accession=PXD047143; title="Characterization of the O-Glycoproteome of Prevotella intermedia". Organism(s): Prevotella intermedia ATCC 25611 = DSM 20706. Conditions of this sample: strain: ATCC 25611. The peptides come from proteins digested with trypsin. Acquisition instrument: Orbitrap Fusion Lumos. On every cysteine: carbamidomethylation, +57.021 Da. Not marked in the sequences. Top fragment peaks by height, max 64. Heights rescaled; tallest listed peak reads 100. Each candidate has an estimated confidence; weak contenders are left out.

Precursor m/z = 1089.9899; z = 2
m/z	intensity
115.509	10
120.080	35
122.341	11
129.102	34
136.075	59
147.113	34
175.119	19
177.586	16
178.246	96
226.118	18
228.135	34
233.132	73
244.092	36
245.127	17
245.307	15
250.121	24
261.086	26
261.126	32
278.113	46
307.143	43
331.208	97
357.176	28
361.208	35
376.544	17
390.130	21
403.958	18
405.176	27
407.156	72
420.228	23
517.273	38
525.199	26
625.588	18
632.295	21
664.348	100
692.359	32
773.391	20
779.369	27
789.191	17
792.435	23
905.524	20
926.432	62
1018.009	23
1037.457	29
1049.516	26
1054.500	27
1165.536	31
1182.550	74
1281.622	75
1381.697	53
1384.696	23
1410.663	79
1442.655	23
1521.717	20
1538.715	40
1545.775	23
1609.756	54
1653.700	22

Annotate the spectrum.
175.119 y1 +R, 331.208 y3 +GV, 517.273 y5 +AN[Deamidated], 632.295 y6 +D, 779.369 y7 +F, 926.432 y8 +F, 1054.500 y9 +Q, 1182.550 y10 +Q, 1281.622 y11 +V, 1410.663 y12 +E, 1538.715 y13 +Q, 1609.756 y14 +A, 278.113 b2 +YN, 407.156 b3 +E, 1165.536 y10-NH3, 261.086 b2-NH3, 390.130 b3-NH3, 250.121 a2, 228.135 int. VQ, 244.092 int. NE, 357.176 int. QEV, 120.080 imm. F, 136.075 imm. Y

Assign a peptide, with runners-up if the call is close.
YNEYAQEVQQFFDAN[Deamidated]GVR
Match confidence: very high, 98%